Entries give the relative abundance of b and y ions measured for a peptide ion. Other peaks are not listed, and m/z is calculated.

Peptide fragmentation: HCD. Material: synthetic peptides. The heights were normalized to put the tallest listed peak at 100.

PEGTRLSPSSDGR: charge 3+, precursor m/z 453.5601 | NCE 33
	175.1190: 9 (y(1))
	227.1026: 8 (b(2))
	232.1404: 34 (y(2))
	271.1401: 2 (b(5)++)
	284.1241: 2 (b(3))
	309.6457: 4 (y(6)++)
	371.1981: 4 (b(7)++)
	434.1994: 3 (y(4))
	521.2314: 6 (y(5))
	564.2700: 2 (b(11)++)
	566.7889: 64 (y(11)++)
	618.2842: 12 (y(6))
	631.3102: 100 (y(12)++)
	705.3162: 6 (y(7))
	741.3890: 3 (b(7))
	818.4003: 3 (y(8))

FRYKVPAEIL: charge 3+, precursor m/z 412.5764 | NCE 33
	132.1019: 100 (y(1))
	245.1860: 9 (y(2))
	298.1712: 3 (b(4)++)
	304.1768: 12 (b(2))
	347.7054: 12 (b(5)++)
	396.2318: 7 (b(6)++)
	431.7503: 20 (b(7)++)
	467.2401: 6 (b(3))
	496.2716: 25 (b(8)++)
	595.3351: 28 (b(4))
	694.4035: 44 (b(5))
	862.4934: 7 (b(7))
	991.5359: 29 (b(8))

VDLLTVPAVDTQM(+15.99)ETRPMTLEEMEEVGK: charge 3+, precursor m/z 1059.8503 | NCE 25
	147.1128: 4 (y(1))
	204.1343: 5 (y(2))
	215.1026: 4 (b(2))
	303.2027: 3 (y(3))
	328.1867: 14 (b(3))
	542.3184: 6 (b(5))
	641.3868: 5 (b(6))
	692.3284: 4 (y(6))
	1007.5028: 3 (b(18)++)
	1077.9894: 5 (y(18)++)
	1269.0820: 100 (y(22)++)
	1318.6162: 9 (y(23)++)
	1369.1401: 8 (y(24)++)
	1425.6821: 4 (y(25)++)

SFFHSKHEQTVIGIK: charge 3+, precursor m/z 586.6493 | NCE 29
	147.1128: 93 (y(1))
	235.1077: 46 (b(2))
	260.1969: 16 (y(2))
	317.2183: 15 (y(3))
	382.1761: 9 (b(3))
	500.7354: 10 (b(8)++)
	512.7929: 38 (y(9)++)
	519.2350: 26 (b(4))
	564.7647: 13 (b(9)++)
	606.2671: 15 (b(5))
	615.2885: 11 (b(10)++)
	620.3564: 36 (y(11)++)
	630.4185: 14 (y(6))
	664.8228: 22 (b(11)++)
	688.8859: 60 (y(12)++)
	721.3647: 12 (b(12)++)
	734.3621: 10 (b(6))
	762.4201: 100 (y(13)++)
	806.4175: 20 (b(14)++)
	887.5197: 8 (y(8))
	1000.4636: 8 (b(8))

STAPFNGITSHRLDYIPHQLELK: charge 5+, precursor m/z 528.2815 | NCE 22
	147.1128: 3 (y(1))
	189.0870: 46 (b(2))
	260.1241: 4 (b(3))
	260.1969: 18 (y(2))
	357.1768: 4 (b(4))
	432.7505: 9 (y(7)++)
	504.2453: 5 (b(5))
	554.6423: 3 (y(13)+++)
	570.8242: 4 (y(9)++)
	583.6530: 13 (y(14)+++)
	617.3355: 100 (y(15)+++)
	655.0302: 10 (y(16)+++)
	674.0374: 23 (y(17)+++)
	675.3097: 14 (b(7))
	712.0516: 9 (y(18)+++)
	761.0745: 8 (y(19)+++)
	793.4254: 6 (y(20)+++)
	864.4938: 4 (y(7))

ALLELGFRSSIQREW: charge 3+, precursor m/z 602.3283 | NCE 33
	185.1284: 32 (b(2))
	205.0972: 7 (y(1))
	298.2125: 7 (b(3))
	334.1397: 1 (y(2))
	366.1954: 1 (y(5)++)
	427.2551: 4 (b(4))
	490.2408: 1 (y(3))
	531.2780: 2 (y(8)++)
	604.8122: 5 (y(9)++)
	618.2994: 3 (y(4))
	633.3229: 44 (y(10)++)
	689.8649: 64 (y(11)++)
	731.3835: 1 (y(5))
	754.3862: 71 (y(12)++)
	810.9283: 100 (y(13)++)
	818.4155: 2 (y(6))
	867.4703: 4 (y(14)++)
	905.4476: 3 (y(7))

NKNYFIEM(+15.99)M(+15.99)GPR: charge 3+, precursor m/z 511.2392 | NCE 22
	175.1190: 3 (y(1))
	238.6179: 2 (y(4)++)
	243.1452: 6 (b(2))
	272.1717: 9 (y(2))
	312.1356: 15 (y(5)++)
	329.1932: 28 (y(3))
	334.1635: 21 (b(5)++)
	357.1881: 3 (b(3))
	376.6569: 30 (y(6)++)
	390.7056: 11 (b(6)++)
	433.1989: 26 (y(7)++)
	455.2269: 11 (b(7)++)
	476.2286: 30 (y(4))
	506.7332: 15 (y(8)++)
	520.2514: 38 (b(4))
	528.7446: 10 (b(8)++)
	588.2648: 2 (y(9)++)
	602.2623: 5 (b(9)++)
	623.2640: 53 (y(5))
	630.7730: 2 (b(10)++)
	645.2863: 2 (y(10)++)
	667.3198: 100 (b(5))
	709.3338: 4 (y(11)++)
	752.3066: 100 (y(6))
	780.4039: 29 (b(6))
	865.3906: 26 (y(7))
	909.4465: 6 (b(7))
	1012.4590: 2 (y(8))
	1056.4819: 2 (b(8))

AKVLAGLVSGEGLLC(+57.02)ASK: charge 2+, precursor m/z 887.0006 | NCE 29
	147.1128: 12 (y(1))
	200.1394: 29 (b(2))
	234.1448: 14 (y(2))
	299.2078: 29 (b(3))
	305.1819: 10 (y(3))
	412.2918: 28 (b(4))
	465.2126: 35 (y(4))
	483.3289: 22 (b(5))
	540.3504: 12 (b(6))
	578.2966: 17 (y(5))
	653.4344: 34 (b(7))
	748.4022: 22 (y(7))
	752.5029: 30 (b(8))
	839.5349: 11 (b(9))
	851.4820: 9 (y(17)++)
	877.4448: 31 (y(8))
	934.4662: 32 (y(9))
	1021.4983: 97 (y(10))
	1120.5667: 70 (y(11))
	1195.7045: 9 (b(13))
	1233.6508: 26 (y(12))
	1290.6722: 100 (y(13))
	1308.7886: 8 (b(14))
	1361.7094: 68 (y(14))
	1468.8192: 8 (b(15))
	1474.7933: 43 (y(15))
	1573.8618: 11 (y(16))

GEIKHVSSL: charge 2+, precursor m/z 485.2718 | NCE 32
	110.0706: 11 (H immonium)
	132.1019: 52 (y(1))
	187.0713: 59 (b(2))
	219.1339: 100 (y(2))
	283.1583: 6 (b(5)++)
	300.1554: 8 (b(3))
	306.1660: 18 (y(3))
	332.6925: 10 (b(6)++)
	335.6978: 6 (y(6)++)
	376.2085: 51 (b(7)++)
	392.2398: 42 (y(7)++)
	405.2344: 1 (y(4))
	419.7245: 26 (b(8)++)
	428.2504: 7 (b(4))
	456.7611: 5 (y(8)++)
	542.2933: 31 (y(5))
	565.3093: 49 (b(5))
	664.3777: 64 (b(6))
	670.3882: 61 (y(6))
	751.4097: 34 (b(7))
	783.4723: 30 (y(7))
	838.4418: 15 (b(8))

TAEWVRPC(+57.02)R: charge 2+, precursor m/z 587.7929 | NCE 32
	173.0921: 8 (b(2))
	175.1190: 7 (y(1))
	294.6554: 1 (y(4)++)
	302.1347: 5 (b(3))
	335.1496: 1 (y(2))
	344.1896: 1 (y(5)++)
	432.2024: 8 (y(3))
	437.2292: 10 (y(6)++)
	488.2140: 2 (b(4))
	501.7505: 2 (y(7)++)
	537.2691: 2 (y(8)++)
	588.3035: 100 (y(4))
	687.3719: 1 (y(5))
	743.3835: 3 (b(6))
	873.4512: 1 (y(6))
	1000.4669: 2 (b(8))
	1002.4938: 1 (y(7))

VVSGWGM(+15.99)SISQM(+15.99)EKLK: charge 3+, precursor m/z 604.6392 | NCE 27
	147.1128: 2 (y(1))
	199.1441: 17 (b(2))
	260.1969: 1 (y(2))
	286.1761: 2 (b(3))
	343.1976: 1 (b(4))
	388.2918: 1 (y(3))
	440.2339: 1 (y(7)++)
	517.3344: 1 (y(4))
	529.2769: 1 (b(5))
	540.2919: 1 (y(9)++)
	586.2984: 1 (b(6))
	613.8096: 2 (y(10)++)
	642.3203: 9 (y(11)++)
	664.3698: 1 (y(5))
	735.3600: 5 (y(12)++)
	763.8707: 10 (y(13)++)
	792.4284: 1 (y(6))
	807.3867: 100 (y(14)++)
	856.9210: 9 (y(15)++)
	879.4604: 5 (y(7))
	992.5445: 1 (y(8))
	1079.5765: 2 (y(9))
	1226.6119: 1 (y(10))
	1283.6334: 1 (y(11))